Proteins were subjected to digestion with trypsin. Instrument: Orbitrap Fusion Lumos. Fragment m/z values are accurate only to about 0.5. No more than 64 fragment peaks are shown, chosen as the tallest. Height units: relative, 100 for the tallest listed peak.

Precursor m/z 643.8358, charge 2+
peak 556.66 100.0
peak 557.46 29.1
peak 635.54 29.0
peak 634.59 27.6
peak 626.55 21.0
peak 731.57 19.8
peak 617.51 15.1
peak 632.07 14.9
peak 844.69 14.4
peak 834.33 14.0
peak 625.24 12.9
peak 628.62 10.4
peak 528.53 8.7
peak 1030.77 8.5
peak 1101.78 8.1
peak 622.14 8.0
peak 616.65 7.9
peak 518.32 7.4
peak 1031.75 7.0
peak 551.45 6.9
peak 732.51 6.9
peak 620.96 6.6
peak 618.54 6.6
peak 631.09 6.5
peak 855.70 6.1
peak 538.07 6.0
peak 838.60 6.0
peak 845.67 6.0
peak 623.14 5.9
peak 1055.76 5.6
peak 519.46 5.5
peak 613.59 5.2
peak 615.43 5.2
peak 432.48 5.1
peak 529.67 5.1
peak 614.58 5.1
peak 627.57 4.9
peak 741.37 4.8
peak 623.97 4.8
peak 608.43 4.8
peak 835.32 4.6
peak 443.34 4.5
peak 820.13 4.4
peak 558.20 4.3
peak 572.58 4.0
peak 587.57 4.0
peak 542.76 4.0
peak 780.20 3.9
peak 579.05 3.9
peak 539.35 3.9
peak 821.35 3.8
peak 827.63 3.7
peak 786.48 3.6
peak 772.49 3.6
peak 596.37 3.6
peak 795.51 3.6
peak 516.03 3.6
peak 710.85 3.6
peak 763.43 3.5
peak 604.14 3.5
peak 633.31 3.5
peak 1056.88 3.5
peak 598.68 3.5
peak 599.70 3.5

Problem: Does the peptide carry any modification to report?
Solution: Nope.

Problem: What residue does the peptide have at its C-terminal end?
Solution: The residue is arginine (R).

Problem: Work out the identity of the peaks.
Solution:
432.48	y4+
617.51	y6+
731.57	y7+
844.69	y8+
1030.77	y9+
1101.78	y10+
443.34	b4+
556.66	b5+
855.70	b8+
1055.76	b10+
838.60	b8-NH3+
528.53	a5+
618.54	y6+ M+1
732.51	y7+ M+1
845.67	y8+ M+1
1031.75	y9+ M+1
1056.88	b10+ M+1

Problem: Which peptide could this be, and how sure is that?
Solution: GQAWINGQSIGR
Probability: 0.99
Not ruled out: none

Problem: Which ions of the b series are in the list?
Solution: b4, b5, b8 and b10.

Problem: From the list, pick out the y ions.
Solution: y4, y6, y7, y8, y9 and y10.

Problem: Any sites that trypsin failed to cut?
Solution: Zero.

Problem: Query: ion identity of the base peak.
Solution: m/z 556.66 is identified as b5+, representing the first 5 residues (GQAWI), charge 1+.